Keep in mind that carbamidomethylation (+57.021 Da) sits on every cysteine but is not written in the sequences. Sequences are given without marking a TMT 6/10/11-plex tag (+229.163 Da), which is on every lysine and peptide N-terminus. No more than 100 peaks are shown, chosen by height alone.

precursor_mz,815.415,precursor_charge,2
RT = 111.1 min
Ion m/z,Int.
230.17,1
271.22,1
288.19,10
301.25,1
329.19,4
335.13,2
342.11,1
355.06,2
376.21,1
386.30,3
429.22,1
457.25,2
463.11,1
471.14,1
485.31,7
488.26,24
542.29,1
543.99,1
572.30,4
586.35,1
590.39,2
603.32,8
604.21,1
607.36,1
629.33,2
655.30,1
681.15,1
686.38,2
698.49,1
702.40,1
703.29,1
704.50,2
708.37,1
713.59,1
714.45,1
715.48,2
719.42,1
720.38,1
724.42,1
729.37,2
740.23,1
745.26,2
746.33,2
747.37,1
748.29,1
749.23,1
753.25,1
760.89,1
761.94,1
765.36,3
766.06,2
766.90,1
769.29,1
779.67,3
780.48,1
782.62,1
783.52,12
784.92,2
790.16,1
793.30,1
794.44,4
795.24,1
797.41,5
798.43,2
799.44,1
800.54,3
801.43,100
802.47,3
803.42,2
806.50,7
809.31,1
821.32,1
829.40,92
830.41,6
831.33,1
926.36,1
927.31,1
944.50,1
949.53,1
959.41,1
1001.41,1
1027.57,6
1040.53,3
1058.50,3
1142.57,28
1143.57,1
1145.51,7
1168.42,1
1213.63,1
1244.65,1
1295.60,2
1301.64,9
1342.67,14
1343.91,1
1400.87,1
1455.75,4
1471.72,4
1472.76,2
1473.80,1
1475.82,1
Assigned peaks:
mz,ion
801.43,b7
829.40,y7
1142.57,b10
488.26,y4
1342.67,b12
783.52,b7-H2O
288.19,y2
1301.64,y13
603.32,y5
485.31,b3
806.50,p-H2O++
1145.51,y11
1027.57,b9
830.41,y7 isotope
572.30,b4
1455.75,b13
329.19,b1
802.47,b7 isotope
386.30,b2
1058.50,y10
1040.53,y10-H2O
686.38,b6
1143.57,b10 isotope
604.21,y5 isotope
Candidate sequences:
* VGVSGGDPEDAEIR	99%
Bonds covered: 10 of 13 | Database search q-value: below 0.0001 | From protein: alpha-1,2-Mannosidase (Man1a2, D3ZR49) | Position in protein: 165-178 | Species: Rattus norvegicus

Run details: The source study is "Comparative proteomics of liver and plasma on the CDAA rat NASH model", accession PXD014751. The biological material was derived from Rattus norvegicus. Recorded for this sample: strain: Han Wistar (RjHan:WI); time: 12 weeks on diet; diet: CDAA and CSAA animals mixed in one TMT plex. The protease here was trypsin. Fragmentation: CID; instrument: Orbitrap Fusion Lumos. Fragments were measured at unit resolution, so match them within 0.5 m/z.